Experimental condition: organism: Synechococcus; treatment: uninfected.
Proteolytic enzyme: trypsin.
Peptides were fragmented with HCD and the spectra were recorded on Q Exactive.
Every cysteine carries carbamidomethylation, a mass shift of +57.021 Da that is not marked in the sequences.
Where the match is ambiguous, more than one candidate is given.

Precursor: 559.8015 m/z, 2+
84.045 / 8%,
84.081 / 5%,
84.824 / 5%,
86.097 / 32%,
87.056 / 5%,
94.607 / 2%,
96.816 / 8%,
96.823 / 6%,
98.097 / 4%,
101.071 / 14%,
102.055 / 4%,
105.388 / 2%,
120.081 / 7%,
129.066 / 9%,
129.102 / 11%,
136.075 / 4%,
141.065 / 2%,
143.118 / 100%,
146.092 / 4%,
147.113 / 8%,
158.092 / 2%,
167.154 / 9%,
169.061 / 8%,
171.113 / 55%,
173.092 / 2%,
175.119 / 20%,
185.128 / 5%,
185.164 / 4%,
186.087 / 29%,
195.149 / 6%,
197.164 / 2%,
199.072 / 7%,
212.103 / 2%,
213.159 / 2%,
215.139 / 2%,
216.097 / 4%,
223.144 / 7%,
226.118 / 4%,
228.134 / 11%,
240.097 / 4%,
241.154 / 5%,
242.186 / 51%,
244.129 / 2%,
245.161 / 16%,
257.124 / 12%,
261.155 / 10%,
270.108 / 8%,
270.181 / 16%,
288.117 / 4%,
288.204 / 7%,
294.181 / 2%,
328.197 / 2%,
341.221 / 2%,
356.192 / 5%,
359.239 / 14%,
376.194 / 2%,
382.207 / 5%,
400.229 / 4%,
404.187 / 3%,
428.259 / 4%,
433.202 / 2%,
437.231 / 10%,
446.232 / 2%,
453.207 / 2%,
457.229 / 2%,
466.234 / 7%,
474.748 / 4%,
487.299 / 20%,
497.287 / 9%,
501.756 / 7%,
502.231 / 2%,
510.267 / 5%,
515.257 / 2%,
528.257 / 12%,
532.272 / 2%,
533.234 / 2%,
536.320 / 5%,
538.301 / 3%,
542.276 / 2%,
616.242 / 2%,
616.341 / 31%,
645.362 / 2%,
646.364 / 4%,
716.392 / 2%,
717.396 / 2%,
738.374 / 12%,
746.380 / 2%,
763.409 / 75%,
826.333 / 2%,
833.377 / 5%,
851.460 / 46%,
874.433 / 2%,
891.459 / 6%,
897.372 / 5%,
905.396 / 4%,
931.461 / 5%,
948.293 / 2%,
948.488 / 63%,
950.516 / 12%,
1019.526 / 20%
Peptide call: VAGQFEQALR
ID confidence: firm, 99%
Precursor error: +0.4 ppm
Bonds covered: 9 of 9
Observed mass: 1117.588 Da
Residues the ladder does not order: none
Peak labels:
a2	143.118
y6	763.409
y8	948.488
b2	171.113
immonium L/I	86.097
y5	616.341
internal GQ	186.087
y4	487.299
y1	175.119
y9	1019.526
immonium Q	101.071
y3	359.239
internal AGQ	257.124
b3	228.134
y7-18^2+	437.231
internal AG	129.066
immonium E-18	84.045
y8-17^2+	466.234
y2	288.204
y9-17^2+	501.756
immonium F	120.081
y7	891.459
y8-17	931.461
b4	356.192
y9^2+	510.267
y6^2+	382.207
internal AL	185.128
y8^2+	474.748
immonium E	102.055
y1-17	158.092
y7-17	874.433
y7^2+	446.232
a4	328.197
internal QFEQ	533.234
y6-17	746.380